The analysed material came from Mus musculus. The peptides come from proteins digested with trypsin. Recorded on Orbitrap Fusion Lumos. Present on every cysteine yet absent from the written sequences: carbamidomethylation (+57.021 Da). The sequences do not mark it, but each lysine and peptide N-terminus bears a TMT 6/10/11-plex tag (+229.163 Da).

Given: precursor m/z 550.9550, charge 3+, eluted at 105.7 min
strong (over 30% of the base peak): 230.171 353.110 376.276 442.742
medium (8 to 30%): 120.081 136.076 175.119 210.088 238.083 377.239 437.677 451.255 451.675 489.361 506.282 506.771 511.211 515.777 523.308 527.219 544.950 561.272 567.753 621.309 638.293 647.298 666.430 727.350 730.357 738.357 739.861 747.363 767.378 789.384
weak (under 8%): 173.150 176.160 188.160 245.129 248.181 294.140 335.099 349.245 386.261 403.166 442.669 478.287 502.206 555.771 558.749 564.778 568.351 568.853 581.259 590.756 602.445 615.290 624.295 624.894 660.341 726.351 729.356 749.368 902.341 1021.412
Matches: {"FEDENFILK with a calcium ion in place of two protons (+37.947 Da) (unlocalised)": "90%"}
Taxon: Mus musculus
Marked peaks:
mz,ion
120.081,Imm-F
230.171,cleaved tag
349.245,a1+
376.276,y1+
377.239,b1+
478.287,a2+
489.361,y2+
506.282,b2+
506.771,y6-H2O++
515.777,y6++
544.950,precursor-H2O+++
564.778,y7-NH3++
602.445,y3+
621.309,b3+
902.341,b5+